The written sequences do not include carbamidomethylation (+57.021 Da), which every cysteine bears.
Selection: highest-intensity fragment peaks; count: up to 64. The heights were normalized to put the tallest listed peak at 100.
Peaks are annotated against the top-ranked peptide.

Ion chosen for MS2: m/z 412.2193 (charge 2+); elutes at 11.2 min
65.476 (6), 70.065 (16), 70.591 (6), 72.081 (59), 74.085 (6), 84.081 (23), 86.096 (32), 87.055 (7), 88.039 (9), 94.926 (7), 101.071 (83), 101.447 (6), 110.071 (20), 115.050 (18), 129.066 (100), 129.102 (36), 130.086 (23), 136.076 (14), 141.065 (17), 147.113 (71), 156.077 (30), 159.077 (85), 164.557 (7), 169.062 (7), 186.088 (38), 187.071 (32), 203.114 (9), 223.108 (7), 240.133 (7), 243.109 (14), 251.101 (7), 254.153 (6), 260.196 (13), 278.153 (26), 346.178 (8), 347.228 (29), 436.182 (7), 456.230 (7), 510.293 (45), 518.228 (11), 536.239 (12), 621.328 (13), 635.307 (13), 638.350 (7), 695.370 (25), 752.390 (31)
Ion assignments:
129.066,b2
101.071,a2
147.113,y1
510.293,y4
186.088,b3
129.102,y1-H2O
86.096,Imm-L/I
752.390,y7
347.228,y3
695.370,y6
130.086,y1-NH3
84.081,Imm-K-NH3
115.050,internal GG
243.109,internal GGQ
136.076,Imm-Y
621.328,y5-NH3
260.196,y2
638.350,y5
223.108,internal YS-CO
436.182,internal GQYS
251.101,internal YS
87.055,internal GG-CO
Peptide call: AGGQYSLK - 99%
Modifications: none | Calculated mass: 822.4236 Da | Precursor mass error: +0.6 ppm | Intensity explained: 61% | Cleavages seen: 7 of 7 | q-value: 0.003 | Observed mass: 822.424 Da | Termini: one end was not made by the enzyme

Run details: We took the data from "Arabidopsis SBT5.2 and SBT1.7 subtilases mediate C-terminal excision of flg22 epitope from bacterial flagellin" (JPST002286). The sample: organism: Arabidopsis thaliana; strain: Columbia; material: native 2D gel piece of submerged culture medium; genotype: wild type; medium: B5 liquid medium with 1% sucrose; extract: in-gel Lys-C/trypsin digest; in-gel activity: highest active spot. Digestion enzyme: trypsin. The mass spectrometer used was Q Exactive, with HCD as the fragmentation method.